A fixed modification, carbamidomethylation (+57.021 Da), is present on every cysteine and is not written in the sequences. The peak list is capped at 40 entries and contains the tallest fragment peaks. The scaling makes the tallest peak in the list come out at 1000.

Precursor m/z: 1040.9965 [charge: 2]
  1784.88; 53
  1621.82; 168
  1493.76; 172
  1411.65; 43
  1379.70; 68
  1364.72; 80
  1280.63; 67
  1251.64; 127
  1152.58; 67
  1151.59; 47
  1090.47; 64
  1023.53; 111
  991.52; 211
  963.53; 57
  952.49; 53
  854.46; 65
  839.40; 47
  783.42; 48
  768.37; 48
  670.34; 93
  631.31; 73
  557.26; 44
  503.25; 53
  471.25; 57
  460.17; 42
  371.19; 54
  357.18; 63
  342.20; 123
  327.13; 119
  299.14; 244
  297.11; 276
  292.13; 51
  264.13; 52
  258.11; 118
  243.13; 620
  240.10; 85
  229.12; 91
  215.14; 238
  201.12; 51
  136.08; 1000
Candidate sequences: {"IEVEQALAHPYLEQYYD": "99%"}
Mods: none | Molecular formula: C96H137N21O31 | Precursor error: -0.2 ppm | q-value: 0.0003 | Protein: Mitogen-activated protein kinase 1 (MAPK1, P28482) | Observed mass: 2079.978 Da | Specificity: one end was not made by the enzyme | Order not shown by the fragments: I1-E2, Q5-A6, P10-Y11, Y16-D17
Ion assignments:
Y immonium 136.08
internal-EV-CO 201.12
a2 215.14
internal-EV 229.12
internal-EQ-H2O 240.10
b2 243.13
internal-EQ 258.11
internal-QY-CO 264.13
internal-QY 292.13
y2 297.11
internal-YY-CO 299.14
internal-YY 327.13
b3 342.20
internal-VEQ 357.18
internal-LEQ 371.19
y3 460.17
b4 471.25
internal-PYLE 503.25
internal-PYLEQ 631.31
b6 670.34
b7 783.42
b8 854.46
a9 963.53
b9 991.52
y8 1090.47
b11 1251.64
b12 1364.72
y11 1411.65
b13 1493.76
b14 1621.82
b15 1784.88

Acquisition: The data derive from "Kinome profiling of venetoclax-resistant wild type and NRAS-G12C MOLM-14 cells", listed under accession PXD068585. Species sampled: Homo sapiens. The sample: strain: MOLM-14; material: cells; genotype: NRAS G12C; extract: multiplexed kinase inhibitor bead enrichment. The sample was digested using trypsin. Which instrument and fragmentation? Q Exactive HF and HCD.